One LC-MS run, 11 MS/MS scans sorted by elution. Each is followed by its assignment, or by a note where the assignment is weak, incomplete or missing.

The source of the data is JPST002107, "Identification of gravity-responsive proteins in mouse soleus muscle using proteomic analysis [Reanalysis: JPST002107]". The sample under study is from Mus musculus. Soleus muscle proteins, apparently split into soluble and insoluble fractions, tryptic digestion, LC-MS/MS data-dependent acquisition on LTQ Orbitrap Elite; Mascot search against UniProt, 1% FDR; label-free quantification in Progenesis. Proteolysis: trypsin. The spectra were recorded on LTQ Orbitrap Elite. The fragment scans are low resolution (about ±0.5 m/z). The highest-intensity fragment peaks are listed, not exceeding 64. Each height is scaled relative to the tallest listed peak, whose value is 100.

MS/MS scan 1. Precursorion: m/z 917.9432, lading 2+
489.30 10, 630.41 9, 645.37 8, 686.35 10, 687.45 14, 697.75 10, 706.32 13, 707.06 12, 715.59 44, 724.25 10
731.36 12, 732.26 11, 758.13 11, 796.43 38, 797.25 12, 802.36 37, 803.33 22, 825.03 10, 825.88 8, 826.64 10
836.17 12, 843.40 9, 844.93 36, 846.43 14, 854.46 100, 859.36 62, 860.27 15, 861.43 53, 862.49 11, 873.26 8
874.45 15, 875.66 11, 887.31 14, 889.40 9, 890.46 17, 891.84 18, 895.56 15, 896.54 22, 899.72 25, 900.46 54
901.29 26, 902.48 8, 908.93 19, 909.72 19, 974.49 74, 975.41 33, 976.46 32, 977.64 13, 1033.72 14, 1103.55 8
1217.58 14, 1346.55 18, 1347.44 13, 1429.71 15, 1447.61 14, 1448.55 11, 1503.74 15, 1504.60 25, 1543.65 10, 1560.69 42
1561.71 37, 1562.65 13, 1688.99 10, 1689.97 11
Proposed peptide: no peptide assigned

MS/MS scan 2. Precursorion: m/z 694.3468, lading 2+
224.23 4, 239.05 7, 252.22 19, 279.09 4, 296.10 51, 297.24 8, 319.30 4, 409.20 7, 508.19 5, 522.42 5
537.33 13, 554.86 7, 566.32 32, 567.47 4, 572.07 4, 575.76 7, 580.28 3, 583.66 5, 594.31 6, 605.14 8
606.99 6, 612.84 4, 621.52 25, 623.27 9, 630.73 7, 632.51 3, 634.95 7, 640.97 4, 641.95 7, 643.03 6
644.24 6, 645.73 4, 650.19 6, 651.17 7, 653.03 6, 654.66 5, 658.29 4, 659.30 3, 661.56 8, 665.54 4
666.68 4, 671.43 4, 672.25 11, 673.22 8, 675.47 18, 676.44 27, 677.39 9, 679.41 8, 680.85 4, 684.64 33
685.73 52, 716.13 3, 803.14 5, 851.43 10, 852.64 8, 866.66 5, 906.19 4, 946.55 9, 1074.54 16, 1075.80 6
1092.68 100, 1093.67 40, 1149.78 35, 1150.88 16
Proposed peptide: none found

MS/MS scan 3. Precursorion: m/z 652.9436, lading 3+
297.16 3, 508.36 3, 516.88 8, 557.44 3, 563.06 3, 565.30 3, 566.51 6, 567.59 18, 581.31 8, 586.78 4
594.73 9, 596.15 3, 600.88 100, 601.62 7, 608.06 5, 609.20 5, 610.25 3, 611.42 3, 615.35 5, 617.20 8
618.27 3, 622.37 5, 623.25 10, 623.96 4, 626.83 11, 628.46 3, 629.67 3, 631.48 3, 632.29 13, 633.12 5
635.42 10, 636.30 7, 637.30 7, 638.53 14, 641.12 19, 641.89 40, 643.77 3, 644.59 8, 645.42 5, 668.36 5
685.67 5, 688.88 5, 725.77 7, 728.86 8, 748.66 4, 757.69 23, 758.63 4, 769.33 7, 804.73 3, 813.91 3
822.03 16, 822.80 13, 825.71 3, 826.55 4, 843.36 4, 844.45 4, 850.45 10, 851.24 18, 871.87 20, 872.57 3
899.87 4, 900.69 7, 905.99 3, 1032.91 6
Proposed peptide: GTVWHK[Carbamidomethyl]DC[Carbamidomethyl]FTC[Carbamidomethyl]SNC[Carbamidomethyl]K
Assignment confidence: very weak
Other candidates: GTVWHKD[Carbamidomethyl]C[Carbamidomethyl]FTC[Carbamidomethyl]SNC[Carbamidomethyl]K [very weak]
The fragments leave the site open.
Peak identities (top candidate):
y11²⁺ 757.69
y12³⁺ 567.59
y12²⁺ 850.45
b9²⁺ 594.73
b5 581.31
y6 769.33
y10²⁺ 688.88
y5 668.36
y13²⁺ 899.87
b14²⁺ 905.99
y4 508.36

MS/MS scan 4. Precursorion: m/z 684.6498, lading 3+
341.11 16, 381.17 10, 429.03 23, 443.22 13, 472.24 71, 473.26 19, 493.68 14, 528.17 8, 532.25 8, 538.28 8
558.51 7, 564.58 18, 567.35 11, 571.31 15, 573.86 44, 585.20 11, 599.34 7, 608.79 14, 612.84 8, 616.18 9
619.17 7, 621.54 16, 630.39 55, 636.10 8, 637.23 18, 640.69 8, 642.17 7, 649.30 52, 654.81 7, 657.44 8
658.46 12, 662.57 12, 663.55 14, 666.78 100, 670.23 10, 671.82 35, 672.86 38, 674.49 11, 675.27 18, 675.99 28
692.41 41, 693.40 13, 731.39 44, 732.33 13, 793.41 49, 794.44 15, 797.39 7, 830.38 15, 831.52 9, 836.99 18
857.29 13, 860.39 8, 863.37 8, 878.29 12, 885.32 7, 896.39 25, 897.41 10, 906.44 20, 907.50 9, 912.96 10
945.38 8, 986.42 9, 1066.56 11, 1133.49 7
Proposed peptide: KHNN[Deamidated]C[Carbamidomethyl]MAEC[Carbamidomethyl]LTPTIYAK
Assignment confidence: weak
Other candidates: KHN[Deamidated]NC[Carbamidomethyl]MAEC[Carbamidomethyl]LTPTIYAK [very weak]
The fragments leave the site open.
Peak identities (top candidate):
b10²⁺ 630.39
y7 793.41
b9²⁺ 573.86
y6 692.41
b11-H2O²⁺ 671.82
y8 906.44
y6-NH3 675.27
b5-H2O 637.23
y7 iso1 794.44
b8²⁺ 493.68
y6 iso1 693.40
b7 857.29
y9 1066.56
y3 381.17
y8 iso1 907.50
b8 986.42
y16³⁺ 642.17

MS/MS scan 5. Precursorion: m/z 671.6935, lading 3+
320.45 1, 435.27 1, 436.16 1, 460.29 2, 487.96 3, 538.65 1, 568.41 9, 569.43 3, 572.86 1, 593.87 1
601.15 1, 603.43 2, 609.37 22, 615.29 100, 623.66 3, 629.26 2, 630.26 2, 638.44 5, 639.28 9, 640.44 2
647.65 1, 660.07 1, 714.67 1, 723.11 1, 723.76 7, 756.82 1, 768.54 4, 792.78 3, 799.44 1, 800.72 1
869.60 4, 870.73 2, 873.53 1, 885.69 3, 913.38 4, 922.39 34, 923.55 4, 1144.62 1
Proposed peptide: VAPE[Carbamidomethyl]EHPTLLTEAPLNPK
Assignment confidence: very weak
Other candidates: VAPEEH[Carbamidomethyl]PTLLTEAPLNPK [very weak]; VAPEE[Carbamidomethyl]HPTLLTEAPLNPK [very weak]
The fragments leave the site open.
Peak identities (top candidate):
y16³⁺ 615.29
y16²⁺ 922.39
y16-H2O³⁺ 609.37
y6 639.28
y5 568.41
b13²⁺ 723.76
y12-H2O²⁺ 638.44
y7 768.54
y8 869.60
b16²⁺ 885.69
b11²⁺ 623.66
y5 iso1 569.43
y8 iso1 870.73
y6 iso1 640.44

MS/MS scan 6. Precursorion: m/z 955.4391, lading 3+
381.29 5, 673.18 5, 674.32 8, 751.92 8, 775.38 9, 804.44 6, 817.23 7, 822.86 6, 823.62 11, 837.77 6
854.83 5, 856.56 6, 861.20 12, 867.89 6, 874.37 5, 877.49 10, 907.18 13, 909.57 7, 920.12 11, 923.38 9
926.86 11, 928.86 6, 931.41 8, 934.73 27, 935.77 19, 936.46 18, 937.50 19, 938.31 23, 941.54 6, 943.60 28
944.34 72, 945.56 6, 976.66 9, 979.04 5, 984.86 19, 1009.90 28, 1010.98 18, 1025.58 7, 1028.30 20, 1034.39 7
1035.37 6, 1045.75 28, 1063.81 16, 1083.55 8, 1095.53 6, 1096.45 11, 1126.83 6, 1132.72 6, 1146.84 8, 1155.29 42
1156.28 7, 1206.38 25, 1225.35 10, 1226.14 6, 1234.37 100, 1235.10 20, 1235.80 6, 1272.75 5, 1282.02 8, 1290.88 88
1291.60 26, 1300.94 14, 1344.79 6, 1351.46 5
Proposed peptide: unknown

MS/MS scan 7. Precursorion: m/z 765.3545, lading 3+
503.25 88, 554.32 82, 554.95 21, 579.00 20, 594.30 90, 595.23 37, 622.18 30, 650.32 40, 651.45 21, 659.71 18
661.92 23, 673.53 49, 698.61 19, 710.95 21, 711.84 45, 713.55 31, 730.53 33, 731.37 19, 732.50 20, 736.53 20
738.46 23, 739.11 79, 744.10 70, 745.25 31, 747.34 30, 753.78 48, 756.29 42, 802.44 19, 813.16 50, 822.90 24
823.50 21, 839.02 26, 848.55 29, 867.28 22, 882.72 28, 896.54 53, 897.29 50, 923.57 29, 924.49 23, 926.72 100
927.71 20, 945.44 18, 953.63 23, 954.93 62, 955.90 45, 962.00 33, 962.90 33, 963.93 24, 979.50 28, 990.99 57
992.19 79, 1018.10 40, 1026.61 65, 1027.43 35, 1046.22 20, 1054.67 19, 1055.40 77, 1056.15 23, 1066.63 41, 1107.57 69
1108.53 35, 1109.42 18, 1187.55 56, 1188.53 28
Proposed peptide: [Carbamidomethyl]-GKEAPFTHFDPSC[Carbamidomethyl]LFPAC[Carbamidomethyl]R
Assignment confidence: very weak
Other candidates: GK[Carbamidomethyl]EAPFTHFDPSC[Carbamidomethyl]LFPAC[Carbamidomethyl]R [very weak]
The fragments leave the site open.
Peak identities (top candidate):
y15²⁺ 926.72
b10²⁺ 594.30
y4 503.25
y9²⁺ 554.32
y9 1107.57
y17²⁺ 1026.61
b10 1187.55
b15²⁺ 896.54
y12²⁺ 753.78
y5 650.32
y9 iso1 1108.53
y16²⁺ 962.00
y7 923.57
b10 iso1 1188.53
b14²⁺ 822.90
y5 iso1 651.45

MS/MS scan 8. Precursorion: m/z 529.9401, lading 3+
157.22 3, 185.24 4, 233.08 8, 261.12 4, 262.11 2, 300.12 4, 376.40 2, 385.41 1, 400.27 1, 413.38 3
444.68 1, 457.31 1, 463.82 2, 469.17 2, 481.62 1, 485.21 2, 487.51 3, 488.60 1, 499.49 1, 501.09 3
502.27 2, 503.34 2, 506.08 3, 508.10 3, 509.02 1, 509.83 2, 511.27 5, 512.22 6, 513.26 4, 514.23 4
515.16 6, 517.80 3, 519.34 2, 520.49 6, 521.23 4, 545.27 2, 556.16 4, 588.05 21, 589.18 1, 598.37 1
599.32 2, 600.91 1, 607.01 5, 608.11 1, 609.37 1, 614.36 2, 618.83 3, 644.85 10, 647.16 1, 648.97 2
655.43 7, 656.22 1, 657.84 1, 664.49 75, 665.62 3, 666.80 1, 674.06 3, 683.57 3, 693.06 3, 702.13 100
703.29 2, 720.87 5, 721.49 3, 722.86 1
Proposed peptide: FLDTAFD[Carbamidomethyl]LDAFKK
Assignment confidence: very weak
Other candidates: FLDTAFDLDAFK[Carbamidomethyl]K [very weak]; FLDTAFDLD[Carbamidomethyl]AFKK [very weak]
The fragments leave the site open.
Peak identities (top candidate):
y11²⁺ 664.49
y10²⁺ 607.01
y12²⁺ 720.87
b2 261.12

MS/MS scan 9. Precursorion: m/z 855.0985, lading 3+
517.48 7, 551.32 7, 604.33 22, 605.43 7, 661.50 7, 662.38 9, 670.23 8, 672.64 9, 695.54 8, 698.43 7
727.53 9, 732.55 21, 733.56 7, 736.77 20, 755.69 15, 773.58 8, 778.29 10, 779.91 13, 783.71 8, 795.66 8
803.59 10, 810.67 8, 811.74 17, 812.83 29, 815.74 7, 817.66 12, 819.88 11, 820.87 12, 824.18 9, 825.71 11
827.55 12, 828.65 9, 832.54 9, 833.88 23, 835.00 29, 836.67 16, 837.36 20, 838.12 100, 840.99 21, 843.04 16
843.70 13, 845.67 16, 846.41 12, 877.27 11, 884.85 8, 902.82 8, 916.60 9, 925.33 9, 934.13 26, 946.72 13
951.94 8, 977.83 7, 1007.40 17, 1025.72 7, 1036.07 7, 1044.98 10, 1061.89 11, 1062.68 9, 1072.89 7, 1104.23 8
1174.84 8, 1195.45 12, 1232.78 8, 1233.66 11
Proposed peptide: LNEH[Carbamidomethyl]FLNTTDFLDTIKSNLDR
Assignment confidence: weak
Other candidates: [Carbamidomethyl]-LNEHFLNTTDFLDTIKSNLDR [very weak]; LNE[Carbamidomethyl]HFLNTTDFLDTIKSNLDR [very weak]
The fragments leave the site open.
Peak identities (top candidate):
y5 604.33
y6 732.55
y18³⁺ 736.77
y17²⁺ 1007.40
y7 845.67
y8 946.72
b20²⁺ 1195.45
y9 1061.89
y15²⁺ 877.27
b15²⁺ 916.60
b11²⁺ 695.54
y10 1174.84
y18²⁺ 1104.23
y5 iso1 605.43
b5 698.43
y11²⁺ 661.50
y4 517.48
b4 551.32
y6 iso1 733.56

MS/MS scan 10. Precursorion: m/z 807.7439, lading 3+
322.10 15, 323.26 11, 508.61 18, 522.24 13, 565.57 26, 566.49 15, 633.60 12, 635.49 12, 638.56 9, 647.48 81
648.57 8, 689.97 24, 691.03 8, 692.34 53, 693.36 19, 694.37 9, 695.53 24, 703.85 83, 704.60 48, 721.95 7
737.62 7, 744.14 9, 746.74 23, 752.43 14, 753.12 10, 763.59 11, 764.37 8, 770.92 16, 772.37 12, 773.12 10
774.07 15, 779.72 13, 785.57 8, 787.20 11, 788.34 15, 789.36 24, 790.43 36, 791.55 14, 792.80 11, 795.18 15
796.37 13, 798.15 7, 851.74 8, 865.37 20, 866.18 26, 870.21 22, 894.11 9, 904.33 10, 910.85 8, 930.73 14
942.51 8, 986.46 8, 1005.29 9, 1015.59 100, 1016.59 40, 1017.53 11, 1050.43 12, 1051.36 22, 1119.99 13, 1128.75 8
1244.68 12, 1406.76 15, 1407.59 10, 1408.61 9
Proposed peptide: IANDNSLNHEYLPILGLAEFR and a sodium ion in place of a proton (+21.982 Da), position not fixed by the fragments
Assignment confidence: strong
Other candidates: n/a
Peak identities:
y9 1015.59
b12²⁺ 703.85
b11²⁺ 647.48
y6 692.34
y9 iso1 1016.59
y13²⁺ 790.43
b15²⁺ 865.37
y6 iso1 693.36
b12 1406.76
y2 322.10
y7-NH3 788.34
b13²⁺ 752.43
y4 522.24
b19²⁺ 1050.43
y5 635.49
y15²⁺ 904.33
b12 iso1 1407.59
b16²⁺ 894.11
b18²⁺ 986.46
y10 1128.75
y12²⁺ 721.95

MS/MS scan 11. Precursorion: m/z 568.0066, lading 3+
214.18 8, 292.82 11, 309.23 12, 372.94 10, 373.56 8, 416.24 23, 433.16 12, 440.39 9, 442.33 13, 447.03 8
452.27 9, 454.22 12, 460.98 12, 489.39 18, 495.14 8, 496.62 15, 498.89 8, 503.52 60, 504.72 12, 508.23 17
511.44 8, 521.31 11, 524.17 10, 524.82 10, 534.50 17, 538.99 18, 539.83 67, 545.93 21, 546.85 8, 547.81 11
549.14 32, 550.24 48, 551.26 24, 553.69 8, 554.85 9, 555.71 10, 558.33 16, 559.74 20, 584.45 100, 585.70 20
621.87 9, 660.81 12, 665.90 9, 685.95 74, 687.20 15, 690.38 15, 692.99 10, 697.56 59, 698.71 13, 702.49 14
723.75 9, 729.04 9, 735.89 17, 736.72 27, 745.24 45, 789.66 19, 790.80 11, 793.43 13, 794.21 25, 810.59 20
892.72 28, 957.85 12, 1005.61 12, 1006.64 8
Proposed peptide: NVNVFK[Carbamyl]FIIPQIVK
Assignment confidence: very weak
Other candidates: [Carbamyl]-NVNVFKFIIPQIVK [very weak]
The fragments leave the site open.
Peak identities (top candidate):
y5 584.45
b8²⁺ 503.52
y6 697.56
y12²⁺ 745.24
y7 810.59
y6 iso1 698.71
b8 1005.61
y5²⁺ 292.82
b12²⁺ 729.04
b2 214.18
b6²⁺ 373.56
b8 iso1 1006.64
b7²⁺ 447.03